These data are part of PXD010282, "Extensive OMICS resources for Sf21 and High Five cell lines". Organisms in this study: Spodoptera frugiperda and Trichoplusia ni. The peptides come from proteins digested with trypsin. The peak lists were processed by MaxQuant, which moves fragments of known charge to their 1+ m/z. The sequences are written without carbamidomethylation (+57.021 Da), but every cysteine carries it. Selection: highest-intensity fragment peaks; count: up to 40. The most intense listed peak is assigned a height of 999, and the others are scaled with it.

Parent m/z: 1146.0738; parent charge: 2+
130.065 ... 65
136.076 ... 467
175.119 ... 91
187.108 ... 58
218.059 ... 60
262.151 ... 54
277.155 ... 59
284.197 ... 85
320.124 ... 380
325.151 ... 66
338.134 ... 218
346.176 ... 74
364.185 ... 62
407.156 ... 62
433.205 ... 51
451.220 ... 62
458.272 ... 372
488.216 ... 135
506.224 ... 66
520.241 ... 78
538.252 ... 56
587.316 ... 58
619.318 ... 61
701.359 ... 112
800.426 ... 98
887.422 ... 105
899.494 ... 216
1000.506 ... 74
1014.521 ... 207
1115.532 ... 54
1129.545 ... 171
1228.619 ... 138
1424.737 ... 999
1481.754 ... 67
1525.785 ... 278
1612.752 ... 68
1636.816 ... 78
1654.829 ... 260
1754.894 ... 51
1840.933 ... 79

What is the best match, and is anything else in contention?
SSYLSVETPVVDDVVNEPVSR - confident, 99%

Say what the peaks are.
175.119 -> y1; 262.151 -> y2; 458.272 -> y4; 587.316 -> y5; 701.359 -> y6; 800.426 -> y7; 899.494 -> y8; 1014.521 -> y9; 1129.545 -> y10; 1228.619 -> y11; 1424.737 -> y13; 1525.785 -> y14; 1654.829 -> y15; 1840.933 -> y17; 338.134 -> b3; 451.220 -> b4; 538.252 -> b5; 1636.816 -> y15-H2O; 320.124 -> b3-H2O; 433.205 -> b4-H2O; 520.241 -> b5-H2O; 187.108 -> SV internal; 277.155 -> YL internal; 346.176 -> SYL-H2O internal; 364.185 -> SYL internal; 136.076 -> immonium Y